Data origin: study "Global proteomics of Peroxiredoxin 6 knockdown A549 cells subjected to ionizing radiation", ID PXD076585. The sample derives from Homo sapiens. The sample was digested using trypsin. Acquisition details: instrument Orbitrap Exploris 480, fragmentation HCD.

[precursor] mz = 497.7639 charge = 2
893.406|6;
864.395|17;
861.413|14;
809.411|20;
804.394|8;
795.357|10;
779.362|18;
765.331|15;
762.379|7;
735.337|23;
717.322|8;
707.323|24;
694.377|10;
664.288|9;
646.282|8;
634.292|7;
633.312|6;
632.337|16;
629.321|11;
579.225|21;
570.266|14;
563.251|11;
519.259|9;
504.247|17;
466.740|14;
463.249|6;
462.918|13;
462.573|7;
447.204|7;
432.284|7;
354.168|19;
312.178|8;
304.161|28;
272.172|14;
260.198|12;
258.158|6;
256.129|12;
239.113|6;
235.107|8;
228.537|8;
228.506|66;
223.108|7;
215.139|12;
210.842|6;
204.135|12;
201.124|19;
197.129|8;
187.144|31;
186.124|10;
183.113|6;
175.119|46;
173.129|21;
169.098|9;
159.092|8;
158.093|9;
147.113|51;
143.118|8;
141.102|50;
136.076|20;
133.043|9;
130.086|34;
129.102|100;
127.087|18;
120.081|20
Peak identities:
m/z 147.113: y1
m/z 260.198: y2
m/z 432.284: y4
m/z 694.377: y6
m/z 809.411: y7
m/z 563.251: b4
m/z 664.288: b5
m/z 735.337: b6
m/z 129.102: y1-H2O
m/z 130.086: y1-NH3
m/z 646.282: b5-H2O
m/z 717.322: b6-H2O
m/z 120.081: imm(F)
Top hit: K[Carbamidomethyl]DFDTALK, probability 65% / [Carbamidomethyl]-KDFDTALK, probability 20%
From protein: Stress-induced-phosphoprotein 1 (STIP1, P31948)
Protein positions: 239-246
Organism: Homo sapiens